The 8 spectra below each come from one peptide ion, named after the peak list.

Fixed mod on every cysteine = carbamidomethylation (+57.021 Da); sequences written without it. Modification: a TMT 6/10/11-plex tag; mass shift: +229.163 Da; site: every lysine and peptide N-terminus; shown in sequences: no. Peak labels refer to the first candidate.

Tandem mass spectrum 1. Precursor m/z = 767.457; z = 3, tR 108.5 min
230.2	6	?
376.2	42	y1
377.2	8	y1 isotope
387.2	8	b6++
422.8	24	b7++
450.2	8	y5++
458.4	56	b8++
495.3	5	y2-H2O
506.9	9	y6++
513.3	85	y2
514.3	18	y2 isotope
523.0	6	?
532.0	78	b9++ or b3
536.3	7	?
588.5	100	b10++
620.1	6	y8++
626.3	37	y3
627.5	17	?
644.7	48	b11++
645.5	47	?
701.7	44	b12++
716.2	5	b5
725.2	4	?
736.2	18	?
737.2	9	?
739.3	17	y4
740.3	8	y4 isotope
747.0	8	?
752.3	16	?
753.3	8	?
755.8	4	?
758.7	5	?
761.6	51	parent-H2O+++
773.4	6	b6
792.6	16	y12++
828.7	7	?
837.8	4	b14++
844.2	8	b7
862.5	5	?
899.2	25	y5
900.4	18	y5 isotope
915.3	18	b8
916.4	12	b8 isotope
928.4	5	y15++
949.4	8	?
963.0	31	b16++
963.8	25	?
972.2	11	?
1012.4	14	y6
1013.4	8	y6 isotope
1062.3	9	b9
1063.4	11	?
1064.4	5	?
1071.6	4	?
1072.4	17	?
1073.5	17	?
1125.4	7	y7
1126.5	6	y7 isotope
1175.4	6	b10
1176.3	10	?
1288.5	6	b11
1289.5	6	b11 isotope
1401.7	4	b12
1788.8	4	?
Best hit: NTSLAGAAFLLLCLLHK
How sure: confident, 99%
Close rivals: none
Monoisotopic mass: 2299.3492 Da

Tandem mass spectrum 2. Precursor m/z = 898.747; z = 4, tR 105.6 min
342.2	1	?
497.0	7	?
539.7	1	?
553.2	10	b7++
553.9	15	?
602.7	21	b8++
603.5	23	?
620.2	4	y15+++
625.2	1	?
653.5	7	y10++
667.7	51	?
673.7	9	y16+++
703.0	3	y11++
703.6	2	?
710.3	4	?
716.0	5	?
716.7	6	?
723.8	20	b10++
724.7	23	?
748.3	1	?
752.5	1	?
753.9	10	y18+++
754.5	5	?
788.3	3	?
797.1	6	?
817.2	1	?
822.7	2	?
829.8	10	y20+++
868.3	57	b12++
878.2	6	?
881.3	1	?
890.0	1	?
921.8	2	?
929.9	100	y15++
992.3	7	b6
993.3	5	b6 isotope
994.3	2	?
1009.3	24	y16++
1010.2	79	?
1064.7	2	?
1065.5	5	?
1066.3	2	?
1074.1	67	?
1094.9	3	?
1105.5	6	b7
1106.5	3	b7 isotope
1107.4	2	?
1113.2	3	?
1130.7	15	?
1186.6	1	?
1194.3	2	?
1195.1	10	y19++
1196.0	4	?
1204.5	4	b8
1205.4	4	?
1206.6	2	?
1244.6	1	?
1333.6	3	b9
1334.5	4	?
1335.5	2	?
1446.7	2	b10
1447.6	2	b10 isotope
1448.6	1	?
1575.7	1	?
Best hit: LM(+15.99)EPIYLVEIQCPEQVVGGIYGVLNRK
How sure: confident, 99%
Close rivals: none
Monoisotopic mass: 3590.9610 Da

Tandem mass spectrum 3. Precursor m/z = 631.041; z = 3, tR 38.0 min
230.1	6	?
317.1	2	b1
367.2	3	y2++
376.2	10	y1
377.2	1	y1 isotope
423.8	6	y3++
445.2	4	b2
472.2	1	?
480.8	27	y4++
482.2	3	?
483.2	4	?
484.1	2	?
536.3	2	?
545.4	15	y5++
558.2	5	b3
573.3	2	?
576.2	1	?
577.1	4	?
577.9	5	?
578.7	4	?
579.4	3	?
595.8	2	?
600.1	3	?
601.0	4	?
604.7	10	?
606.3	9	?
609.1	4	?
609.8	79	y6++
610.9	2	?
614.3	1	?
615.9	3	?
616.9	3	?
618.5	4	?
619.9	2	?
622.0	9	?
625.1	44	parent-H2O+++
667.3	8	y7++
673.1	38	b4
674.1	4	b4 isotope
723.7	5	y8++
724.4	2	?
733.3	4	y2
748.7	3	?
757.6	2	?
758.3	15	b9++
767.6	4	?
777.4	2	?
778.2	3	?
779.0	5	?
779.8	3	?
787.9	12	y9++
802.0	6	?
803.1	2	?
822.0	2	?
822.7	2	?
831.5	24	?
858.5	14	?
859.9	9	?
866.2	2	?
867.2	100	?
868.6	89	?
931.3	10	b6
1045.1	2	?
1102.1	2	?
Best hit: SQLDEENLKK
How sure: confident, 99%
Close rivals: none
Monoisotopic mass: 1890.1031 Da

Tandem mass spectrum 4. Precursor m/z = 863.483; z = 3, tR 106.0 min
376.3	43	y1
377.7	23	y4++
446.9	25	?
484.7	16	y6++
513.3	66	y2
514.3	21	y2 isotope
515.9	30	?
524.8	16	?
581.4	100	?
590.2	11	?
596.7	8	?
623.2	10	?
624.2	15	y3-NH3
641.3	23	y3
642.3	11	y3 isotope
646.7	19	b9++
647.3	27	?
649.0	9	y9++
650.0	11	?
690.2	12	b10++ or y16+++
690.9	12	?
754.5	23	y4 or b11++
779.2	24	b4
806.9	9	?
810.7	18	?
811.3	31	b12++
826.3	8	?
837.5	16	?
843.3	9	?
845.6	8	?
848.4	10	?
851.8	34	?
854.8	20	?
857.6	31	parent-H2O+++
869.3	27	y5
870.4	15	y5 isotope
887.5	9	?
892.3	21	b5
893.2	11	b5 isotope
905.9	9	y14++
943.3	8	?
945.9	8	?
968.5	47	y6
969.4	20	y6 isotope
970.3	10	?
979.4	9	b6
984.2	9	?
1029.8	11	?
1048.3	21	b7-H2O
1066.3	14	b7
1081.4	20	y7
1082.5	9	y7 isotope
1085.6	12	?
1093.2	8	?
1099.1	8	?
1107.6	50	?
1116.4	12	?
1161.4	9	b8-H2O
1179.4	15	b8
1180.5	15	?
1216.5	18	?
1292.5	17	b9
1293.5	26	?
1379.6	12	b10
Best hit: YQEEISSLLSQIVDLQHK
How sure: confident, 99%
Close rivals: none
Monoisotopic mass: 2587.4263 Da

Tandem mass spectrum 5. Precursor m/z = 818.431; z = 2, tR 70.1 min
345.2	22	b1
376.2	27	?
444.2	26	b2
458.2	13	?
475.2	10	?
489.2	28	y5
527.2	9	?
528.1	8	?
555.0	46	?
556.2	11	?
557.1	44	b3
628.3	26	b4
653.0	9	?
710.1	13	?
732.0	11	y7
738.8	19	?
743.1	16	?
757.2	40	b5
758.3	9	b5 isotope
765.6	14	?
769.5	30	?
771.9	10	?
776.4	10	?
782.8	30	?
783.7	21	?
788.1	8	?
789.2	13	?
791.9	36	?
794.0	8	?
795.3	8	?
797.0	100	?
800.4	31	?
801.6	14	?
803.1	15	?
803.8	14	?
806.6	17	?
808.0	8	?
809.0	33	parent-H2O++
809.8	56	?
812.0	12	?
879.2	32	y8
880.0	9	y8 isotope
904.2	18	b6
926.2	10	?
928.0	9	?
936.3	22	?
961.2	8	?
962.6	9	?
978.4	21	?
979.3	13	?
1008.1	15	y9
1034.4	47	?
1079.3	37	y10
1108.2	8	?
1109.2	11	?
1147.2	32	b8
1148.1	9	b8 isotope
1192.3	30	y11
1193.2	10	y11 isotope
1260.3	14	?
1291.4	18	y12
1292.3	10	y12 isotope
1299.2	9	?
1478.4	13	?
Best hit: DVLAEFNEGGSLR
How sure: confident, 99%
Close rivals: none
Monoisotopic mass: 1634.8467 Da

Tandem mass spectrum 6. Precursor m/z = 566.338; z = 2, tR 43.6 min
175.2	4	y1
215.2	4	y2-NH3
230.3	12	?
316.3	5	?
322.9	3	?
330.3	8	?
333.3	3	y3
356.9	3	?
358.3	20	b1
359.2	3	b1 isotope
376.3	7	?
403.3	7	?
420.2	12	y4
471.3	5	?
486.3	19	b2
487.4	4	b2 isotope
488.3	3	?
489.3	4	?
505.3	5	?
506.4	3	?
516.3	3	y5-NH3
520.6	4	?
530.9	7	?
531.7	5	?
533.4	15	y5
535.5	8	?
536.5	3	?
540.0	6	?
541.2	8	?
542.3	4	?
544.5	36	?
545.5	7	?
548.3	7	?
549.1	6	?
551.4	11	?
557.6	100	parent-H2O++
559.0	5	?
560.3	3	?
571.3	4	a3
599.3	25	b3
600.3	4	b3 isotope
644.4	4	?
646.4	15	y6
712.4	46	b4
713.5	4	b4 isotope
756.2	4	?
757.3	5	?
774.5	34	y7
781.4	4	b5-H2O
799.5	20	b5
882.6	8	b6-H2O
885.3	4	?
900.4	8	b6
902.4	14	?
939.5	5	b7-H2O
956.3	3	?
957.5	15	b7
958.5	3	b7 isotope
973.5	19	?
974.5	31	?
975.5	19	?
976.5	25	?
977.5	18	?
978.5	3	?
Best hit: QQLLSTGR
How sure: confident, 99%
Close rivals: none
Monoisotopic mass: 1130.6611 Da

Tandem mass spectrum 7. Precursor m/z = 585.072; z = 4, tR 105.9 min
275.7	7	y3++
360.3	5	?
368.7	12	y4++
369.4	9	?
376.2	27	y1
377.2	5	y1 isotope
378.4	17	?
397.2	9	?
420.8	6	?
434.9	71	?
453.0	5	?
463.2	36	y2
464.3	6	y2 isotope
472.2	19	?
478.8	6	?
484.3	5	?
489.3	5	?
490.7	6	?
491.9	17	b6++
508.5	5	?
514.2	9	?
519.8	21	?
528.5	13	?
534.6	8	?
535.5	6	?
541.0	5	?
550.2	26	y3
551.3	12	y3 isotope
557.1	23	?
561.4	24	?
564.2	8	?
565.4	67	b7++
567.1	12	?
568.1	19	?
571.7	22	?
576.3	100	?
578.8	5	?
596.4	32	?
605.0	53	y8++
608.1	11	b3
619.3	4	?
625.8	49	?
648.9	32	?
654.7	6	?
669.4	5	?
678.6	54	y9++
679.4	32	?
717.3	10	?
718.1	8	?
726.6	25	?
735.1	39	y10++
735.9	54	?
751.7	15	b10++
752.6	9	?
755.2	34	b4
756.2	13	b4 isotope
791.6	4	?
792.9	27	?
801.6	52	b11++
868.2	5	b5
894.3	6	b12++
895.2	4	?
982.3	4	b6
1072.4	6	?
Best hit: YSQFINFPIYVWSSK
How sure: confident, 99%
Close rivals: none
Monoisotopic mass: 2336.2611 Da

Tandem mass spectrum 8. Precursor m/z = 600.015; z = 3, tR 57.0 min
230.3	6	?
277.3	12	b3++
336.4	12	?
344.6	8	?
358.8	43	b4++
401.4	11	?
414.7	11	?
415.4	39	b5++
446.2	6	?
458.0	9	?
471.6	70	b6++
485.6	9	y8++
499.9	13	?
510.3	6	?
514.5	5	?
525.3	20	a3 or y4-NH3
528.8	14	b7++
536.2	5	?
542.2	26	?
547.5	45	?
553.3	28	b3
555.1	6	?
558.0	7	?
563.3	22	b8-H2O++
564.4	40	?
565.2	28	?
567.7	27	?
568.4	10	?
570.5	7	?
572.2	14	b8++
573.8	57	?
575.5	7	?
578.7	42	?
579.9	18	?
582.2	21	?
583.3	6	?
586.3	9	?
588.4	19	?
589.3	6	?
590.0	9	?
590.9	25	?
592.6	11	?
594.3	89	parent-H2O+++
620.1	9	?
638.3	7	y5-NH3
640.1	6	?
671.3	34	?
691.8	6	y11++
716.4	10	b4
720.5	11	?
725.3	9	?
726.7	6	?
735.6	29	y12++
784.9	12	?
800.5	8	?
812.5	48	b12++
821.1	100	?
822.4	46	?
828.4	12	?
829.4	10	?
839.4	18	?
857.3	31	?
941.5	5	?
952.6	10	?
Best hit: VSHYIINSLPNRR
How sure: confident, 99%
Close rivals: none
Monoisotopic mass: 1797.0212 Da

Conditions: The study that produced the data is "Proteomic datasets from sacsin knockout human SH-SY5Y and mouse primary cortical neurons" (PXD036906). In terms of species, the sample is from Mus musculus. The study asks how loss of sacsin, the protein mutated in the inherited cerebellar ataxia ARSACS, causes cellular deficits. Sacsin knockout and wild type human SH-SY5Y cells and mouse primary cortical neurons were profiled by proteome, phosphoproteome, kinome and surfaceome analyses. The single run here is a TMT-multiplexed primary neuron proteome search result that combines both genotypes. Proteins were proteolysed with trypsin. Fragmentation = CID. MS2 resolution: low (0.5 m/z tolerance).